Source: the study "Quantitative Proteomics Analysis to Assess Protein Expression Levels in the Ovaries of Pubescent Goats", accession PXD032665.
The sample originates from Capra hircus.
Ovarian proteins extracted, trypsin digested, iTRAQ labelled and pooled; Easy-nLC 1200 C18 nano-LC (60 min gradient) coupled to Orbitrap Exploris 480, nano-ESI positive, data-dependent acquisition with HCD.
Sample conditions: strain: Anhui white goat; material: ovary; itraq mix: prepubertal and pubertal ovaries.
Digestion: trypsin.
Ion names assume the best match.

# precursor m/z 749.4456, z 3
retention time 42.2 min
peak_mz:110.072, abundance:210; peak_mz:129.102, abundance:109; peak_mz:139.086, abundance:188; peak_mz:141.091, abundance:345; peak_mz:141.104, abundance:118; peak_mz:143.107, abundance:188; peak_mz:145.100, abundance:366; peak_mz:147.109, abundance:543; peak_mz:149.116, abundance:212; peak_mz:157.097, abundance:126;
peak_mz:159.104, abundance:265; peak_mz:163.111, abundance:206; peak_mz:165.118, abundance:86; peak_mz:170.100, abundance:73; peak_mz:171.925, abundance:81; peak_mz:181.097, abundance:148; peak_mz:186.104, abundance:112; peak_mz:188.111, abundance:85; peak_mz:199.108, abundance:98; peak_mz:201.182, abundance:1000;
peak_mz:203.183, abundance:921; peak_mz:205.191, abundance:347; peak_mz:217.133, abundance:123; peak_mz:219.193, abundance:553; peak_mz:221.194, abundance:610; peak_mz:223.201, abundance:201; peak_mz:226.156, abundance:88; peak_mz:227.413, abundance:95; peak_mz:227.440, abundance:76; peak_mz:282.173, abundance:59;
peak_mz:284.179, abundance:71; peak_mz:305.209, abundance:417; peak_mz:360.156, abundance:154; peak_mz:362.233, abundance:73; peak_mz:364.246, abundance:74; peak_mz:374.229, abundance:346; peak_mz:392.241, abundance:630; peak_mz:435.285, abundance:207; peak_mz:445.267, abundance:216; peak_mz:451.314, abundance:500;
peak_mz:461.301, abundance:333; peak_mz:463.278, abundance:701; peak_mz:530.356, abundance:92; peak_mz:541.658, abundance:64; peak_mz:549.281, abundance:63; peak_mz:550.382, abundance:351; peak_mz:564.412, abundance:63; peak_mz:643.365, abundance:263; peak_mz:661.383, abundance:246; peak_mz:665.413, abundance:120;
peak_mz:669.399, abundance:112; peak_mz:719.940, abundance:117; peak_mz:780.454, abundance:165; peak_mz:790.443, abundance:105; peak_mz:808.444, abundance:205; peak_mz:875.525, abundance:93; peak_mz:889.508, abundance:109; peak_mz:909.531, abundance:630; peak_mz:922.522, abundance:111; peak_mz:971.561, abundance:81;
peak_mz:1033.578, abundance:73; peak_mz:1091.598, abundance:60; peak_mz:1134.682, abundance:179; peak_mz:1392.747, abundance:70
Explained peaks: y1 = 451.31, y2 = 550.38, y3 = 665.41, y5 = 909.53, y7++ = 719.94, b1 = 392.24, b2 = 463.28, b4 = 661.38, b5 = 808.44, b7++ = 669.40, b2-H2O = 445.27, b4-H2O = 643.37, b11-H2O++ = 889.51, a1 = 364.25, a2 = 435.29, a5 = 780.45, int(PTFPK(+304.21)) = 875.53, whole tag = 305.21
Matches:
1. (+304.21)-SAPTFPK(+304.21)PFDVK(+304.21) (99%)
Mods: an iTRAQ 8-plex tag on the N-terminus, an iTRAQ 8-plex tag on K7 and an iTRAQ 8-plex tag on K12 | Elemental formula: C85[13C]21H168N23[15N]3O26 | Calculated monoisotopic mass: 2245.3239 Da | Precursor error: -4.0 ppm | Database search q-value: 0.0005 | Organism: Capra hircus | Order taken from the database: P3-T4, P6-K7, P8-F9